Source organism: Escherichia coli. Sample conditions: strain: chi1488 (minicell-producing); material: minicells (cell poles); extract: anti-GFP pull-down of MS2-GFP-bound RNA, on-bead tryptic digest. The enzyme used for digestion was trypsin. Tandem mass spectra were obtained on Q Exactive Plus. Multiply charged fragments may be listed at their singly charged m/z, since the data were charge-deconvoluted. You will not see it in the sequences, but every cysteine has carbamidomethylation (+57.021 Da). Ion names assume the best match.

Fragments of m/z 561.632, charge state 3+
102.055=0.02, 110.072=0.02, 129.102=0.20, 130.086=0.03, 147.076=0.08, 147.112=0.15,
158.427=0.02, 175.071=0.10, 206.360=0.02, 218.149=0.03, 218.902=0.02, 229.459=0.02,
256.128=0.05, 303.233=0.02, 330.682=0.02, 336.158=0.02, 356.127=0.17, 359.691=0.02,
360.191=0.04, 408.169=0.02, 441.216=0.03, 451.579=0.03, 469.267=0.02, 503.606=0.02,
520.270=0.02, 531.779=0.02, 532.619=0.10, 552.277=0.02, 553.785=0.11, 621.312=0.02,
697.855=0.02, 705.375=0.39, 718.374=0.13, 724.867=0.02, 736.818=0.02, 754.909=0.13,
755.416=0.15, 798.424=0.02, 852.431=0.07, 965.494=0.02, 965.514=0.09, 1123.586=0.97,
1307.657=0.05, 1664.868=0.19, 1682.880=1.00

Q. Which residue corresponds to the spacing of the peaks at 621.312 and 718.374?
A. A difference of 97.062 is observed; it matches proline (P), residue mass 97.053.

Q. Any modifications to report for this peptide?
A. No modification to report.

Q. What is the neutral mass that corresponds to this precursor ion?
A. From (m/z − 1.00728) × 3 we get 1681.874 Da.

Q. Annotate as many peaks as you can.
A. {"147.112": "y1 +K", "218.149": "y2 +A", "520.270": "y6", "621.312": "y7 +T", "718.374": "y8 +P", "359.691": "y8++", "705.375": "y14++", "754.909": "y15++ +V", "503.606": "y15+++", "798.424": "y16++ +S", "532.619": "y16+++", "175.071": "b2 +SS", "852.431": "b8", "965.514": "b9 +L", "531.779": "b10++ +P", "1307.657": "b13 +TSG", "697.855": "b14++ +S", "129.102": "y1-H2O", "130.086": "y1-NH3", "256.128": "b3-H2O", "724.867": "b15-NH3++", "147.076": "a2", "1682.880": "precursor", "110.072": "imm H", "755.416": "y15++ isotope"}

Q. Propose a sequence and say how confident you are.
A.
- SSVGHIRDLPTSGSAAK | high, 99%